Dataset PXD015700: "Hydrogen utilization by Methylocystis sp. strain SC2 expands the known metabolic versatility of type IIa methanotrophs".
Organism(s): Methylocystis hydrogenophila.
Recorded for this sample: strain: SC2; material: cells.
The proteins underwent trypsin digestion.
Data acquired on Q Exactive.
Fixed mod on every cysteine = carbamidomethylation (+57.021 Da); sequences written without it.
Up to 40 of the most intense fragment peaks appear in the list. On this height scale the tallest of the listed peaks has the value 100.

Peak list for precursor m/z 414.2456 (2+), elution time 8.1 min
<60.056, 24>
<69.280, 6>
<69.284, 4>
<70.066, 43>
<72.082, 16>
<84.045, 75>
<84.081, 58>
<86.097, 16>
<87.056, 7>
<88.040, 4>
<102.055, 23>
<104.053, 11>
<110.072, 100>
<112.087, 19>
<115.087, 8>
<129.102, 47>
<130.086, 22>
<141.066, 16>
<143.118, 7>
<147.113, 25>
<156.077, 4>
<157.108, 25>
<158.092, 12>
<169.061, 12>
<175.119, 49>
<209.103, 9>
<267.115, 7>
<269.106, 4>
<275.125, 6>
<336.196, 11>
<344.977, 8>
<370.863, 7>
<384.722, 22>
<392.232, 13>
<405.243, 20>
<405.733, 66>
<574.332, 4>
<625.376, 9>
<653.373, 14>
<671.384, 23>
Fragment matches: 70.066 immonium P; 72.082 immonium V; 112.087 immonium R-NH3; 157.108 y1-H2O; 158.092 y1-NH3; 175.119 y1; 336.196 y7^2; 405.243 p-H2O^2; 405.733 p-NH3^2; 574.332 y6; 625.376 a7; 653.373 b7; 671.384 y7
Best hit: RPGVATAR
Match probability: 90%
Next best: n/a
PTMs: none
Chemical formula: C34H62N14O10
Matched intensity: 36%
Backbone bonds with an ion: 3 of 7
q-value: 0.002
Observed mass: 826.477 Da